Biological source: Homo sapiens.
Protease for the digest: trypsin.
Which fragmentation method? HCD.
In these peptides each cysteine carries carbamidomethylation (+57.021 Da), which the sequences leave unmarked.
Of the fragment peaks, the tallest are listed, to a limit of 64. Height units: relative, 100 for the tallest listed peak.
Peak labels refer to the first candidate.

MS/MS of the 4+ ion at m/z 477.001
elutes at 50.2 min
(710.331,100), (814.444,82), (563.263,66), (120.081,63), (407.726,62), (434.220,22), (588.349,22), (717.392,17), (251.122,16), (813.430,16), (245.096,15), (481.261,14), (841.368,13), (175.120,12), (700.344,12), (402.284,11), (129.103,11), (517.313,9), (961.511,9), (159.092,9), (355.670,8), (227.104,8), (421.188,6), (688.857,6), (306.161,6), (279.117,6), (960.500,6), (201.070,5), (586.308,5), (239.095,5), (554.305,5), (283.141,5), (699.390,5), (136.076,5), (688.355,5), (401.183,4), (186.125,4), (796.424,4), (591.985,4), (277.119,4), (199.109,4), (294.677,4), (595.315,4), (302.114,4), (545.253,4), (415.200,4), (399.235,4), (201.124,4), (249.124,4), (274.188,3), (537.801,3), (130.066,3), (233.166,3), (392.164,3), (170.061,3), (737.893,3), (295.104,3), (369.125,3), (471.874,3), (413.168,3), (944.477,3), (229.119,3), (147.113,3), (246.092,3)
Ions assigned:
- y1, 175.120
- y2, 274.188
- y3, 402.284
- y4, 517.313
- y5, 588.349
- y5^2, 294.677
- y6, 717.392
- y7, 814.444
- y7^2, 407.726
- y8, 961.511
- y8^2, 481.261
- y9^2, 537.801
- y10^2, 595.315
- y11^2, 688.355
- y12^2, 737.893
- y15^3, 591.985
- b2, 246.092
- b8, 944.477
- y6-18, 699.390
- y7-18, 796.424
- y10-18^2, 586.308
- int GK, 186.125
- int PE-28, 199.109
- int DL-28, 201.124
- int PE, 227.104
- int DL, 229.119
- int WD, 302.114
- int NGKV, 399.235
- int VWD, 401.183
- int PEAD, 413.168
- int WDL, 415.200
- immonium F, 120.081
- immonium W, 159.092
- y11^2 iso1, 688.857
Leading candidate: MNGKVWDLFPEADKVR, probability 0.99
Precursor neutral mass: 1903.975 Da